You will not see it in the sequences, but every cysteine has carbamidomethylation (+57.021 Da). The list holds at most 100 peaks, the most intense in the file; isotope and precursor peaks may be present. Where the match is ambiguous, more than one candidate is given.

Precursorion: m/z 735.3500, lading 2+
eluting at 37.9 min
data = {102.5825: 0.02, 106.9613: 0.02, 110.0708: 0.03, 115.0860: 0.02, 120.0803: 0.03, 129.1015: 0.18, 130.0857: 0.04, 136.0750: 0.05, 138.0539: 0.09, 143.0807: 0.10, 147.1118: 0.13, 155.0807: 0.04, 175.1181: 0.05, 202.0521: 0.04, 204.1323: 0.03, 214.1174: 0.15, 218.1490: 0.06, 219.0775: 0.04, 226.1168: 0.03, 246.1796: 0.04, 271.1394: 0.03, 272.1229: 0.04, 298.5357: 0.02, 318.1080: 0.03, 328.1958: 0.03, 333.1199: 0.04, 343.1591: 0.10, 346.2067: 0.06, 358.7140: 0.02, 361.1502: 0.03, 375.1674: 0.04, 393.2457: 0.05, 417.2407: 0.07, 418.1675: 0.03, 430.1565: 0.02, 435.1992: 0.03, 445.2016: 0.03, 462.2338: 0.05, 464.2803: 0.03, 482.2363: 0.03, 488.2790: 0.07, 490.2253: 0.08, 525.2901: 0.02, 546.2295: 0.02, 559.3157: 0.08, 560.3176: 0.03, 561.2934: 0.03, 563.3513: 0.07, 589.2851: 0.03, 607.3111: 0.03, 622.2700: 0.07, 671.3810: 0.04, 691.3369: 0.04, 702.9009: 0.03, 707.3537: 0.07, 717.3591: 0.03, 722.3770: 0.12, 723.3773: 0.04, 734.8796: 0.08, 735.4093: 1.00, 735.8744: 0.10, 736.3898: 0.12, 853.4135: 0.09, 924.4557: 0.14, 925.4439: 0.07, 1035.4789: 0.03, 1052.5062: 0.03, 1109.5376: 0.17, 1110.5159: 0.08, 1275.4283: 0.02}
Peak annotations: {"147.11": "y1 +K", "218.15": "y2 +A", "346.21": "y3 +Q", "417.24": "y4 +A", "488.28": "y5 +A", "559.32": "y6 +A", "722.38": "y7 +Y", "853.41": "y8 +M", "924.46": "y9 +A", "1052.51": "y10 +Q", "1109.54": "y11 +G", "143.08": "b2 +AA", "214.12": "b3 +A", "361.15": "b4 +M[Oxidation]", "418.17": "b5 +G", "546.23": "b6 +Q", "129.10": "y1-H2O", "130.09": "y1-NH3", "328.20": "y3-H2O", "1035.48": "y10-NH3", "115.09": "a2", "219.08": "internal AM[Oxidation]", "271.14": "internal AAQ", "333.12": "internal M[Oxidation]GQ", "136.08": "imm. Y", "560.32": "y6 M+1", "723.38": "y7 M+1"}
Matches:
- AAAM[Oxidation]GQAMYAAAQAK - 0.99
PTMs: oxidation on M4
Calculated mass: 1468.6803 Da
Precursor mass error: +3.5 ppm
Intensity explained: 39%
Order not shown by the fragments: none

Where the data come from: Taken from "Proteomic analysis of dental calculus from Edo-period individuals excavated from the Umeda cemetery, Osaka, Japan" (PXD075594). Sample details: organism: Homo sapiens; material: dental calculus (archaeological). Protease: trypsin. Peptides were fragmented with HCD and the spectra were recorded on Q Exactive Plus.